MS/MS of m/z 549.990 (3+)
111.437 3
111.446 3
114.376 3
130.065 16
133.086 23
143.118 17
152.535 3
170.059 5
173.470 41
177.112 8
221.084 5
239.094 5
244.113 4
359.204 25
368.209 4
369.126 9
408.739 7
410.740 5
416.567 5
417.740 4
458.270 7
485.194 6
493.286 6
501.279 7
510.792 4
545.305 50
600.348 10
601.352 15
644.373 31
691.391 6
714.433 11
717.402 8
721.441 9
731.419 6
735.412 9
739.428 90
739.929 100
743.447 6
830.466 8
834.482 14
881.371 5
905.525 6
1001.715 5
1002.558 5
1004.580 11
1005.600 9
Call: GLPSRPLPSVVSVPSR
Chance of being right: 0.99
Modified residues: none; Chemical formula: C73H126N22O21; Theoretical neutral mass: 1646.9468 Da; Intensity explained: 57%; Cleavages seen: 8 of 15; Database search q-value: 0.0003; Protein's organism: Schizosaccharomyces japonicus; Observed mass: 1646.948 Da; Residues whose order the peaks leave open: G1-L2, P3-L7, P14-R16
Ion assignments:
- 143.118: a2+
- 359.204: y3+
- 458.270: y4+
- 493.286: b5-H2O+
- 545.305: y5+
- 644.373: y6+
- 721.441: b7+
- 739.428: y14++
- 739.929: y14++ iso1
- 743.447: y7+
- 830.466: y8+
- 905.525: b9+
- 1004.580: b10+

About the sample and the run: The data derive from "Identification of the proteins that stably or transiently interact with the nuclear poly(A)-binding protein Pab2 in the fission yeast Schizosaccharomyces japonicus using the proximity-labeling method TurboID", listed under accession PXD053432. Taxon: Schizosaccharomyces japonicus. Sample conditions: material: vegetative cells; genotype: Pab2-TurboID fusion; treatment: bait: Pab2-TurboID proximity labeling; extract: streptavidin enrichment of biotinylated proteins. Enzymatic digestion was performed using trypsin. Measured on Orbitrap Fusion (HCD).